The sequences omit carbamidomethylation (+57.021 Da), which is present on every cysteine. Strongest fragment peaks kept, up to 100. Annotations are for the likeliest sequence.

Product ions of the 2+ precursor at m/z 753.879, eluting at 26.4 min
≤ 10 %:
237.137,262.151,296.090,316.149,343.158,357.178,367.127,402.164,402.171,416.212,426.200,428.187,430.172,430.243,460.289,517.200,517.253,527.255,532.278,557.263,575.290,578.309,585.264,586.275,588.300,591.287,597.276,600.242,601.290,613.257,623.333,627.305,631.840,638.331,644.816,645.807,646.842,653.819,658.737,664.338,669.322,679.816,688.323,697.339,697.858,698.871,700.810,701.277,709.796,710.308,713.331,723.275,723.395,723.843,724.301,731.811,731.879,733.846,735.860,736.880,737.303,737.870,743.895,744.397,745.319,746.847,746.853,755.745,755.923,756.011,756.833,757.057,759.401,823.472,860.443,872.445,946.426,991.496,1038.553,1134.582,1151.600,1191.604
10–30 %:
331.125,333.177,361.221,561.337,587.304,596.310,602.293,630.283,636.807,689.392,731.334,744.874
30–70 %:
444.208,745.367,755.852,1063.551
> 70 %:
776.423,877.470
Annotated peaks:
m/z 262.151: y(2)
m/z 316.149: b(3)
m/z 331.125: internal-SDQ
m/z 361.221: y(3)
m/z 416.212: a(4)
m/z 426.200: b(4)-H2O
m/z 430.172: internal-DQW
m/z 444.208: b(4)
m/z 460.289: y(4)
m/z 517.200: internal-SDQW
m/z 532.278: y(9)^2+
m/z 561.337: y(5)
m/z 587.304: y(10)-H2O^2+
m/z 596.310: y(10)^2+
m/z 602.293: a(5)
m/z 613.257: b(5)-NH3
m/z 630.283: b(5)
m/z 644.816: y(11)-H2O^2+
m/z 653.819: y(11)^2+
m/z 688.323: y(12)-H2O^2+
m/z 689.392: y(6)
m/z 697.339: y(12)^2+
m/z 713.331: b(6)-H2O
m/z 731.334: b(6)
m/z 744.874: p-H2O^2+
m/z 745.367: p-NH3^2+
m/z 759.401: y(7)-NH3
m/z 776.423: y(7)
m/z 860.443: y(8)-NH3
m/z 877.470: y(8)
m/z 946.426: b(8)
m/z 1063.551: y(9)
m/z 1191.604: y(10)
First choice: ISDQWTSQTVVSR (very high)
Theoretical neutral mass: 1505.7474 Da
Share of listed intensity explained: 64%

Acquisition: The biological material was derived from Flavobacterium sp. F52. The sample: material: whole cells; medium: minimal A medium with glucose. The peptides result from digestion with trypsin. Instrument: Orbitrap Fusion.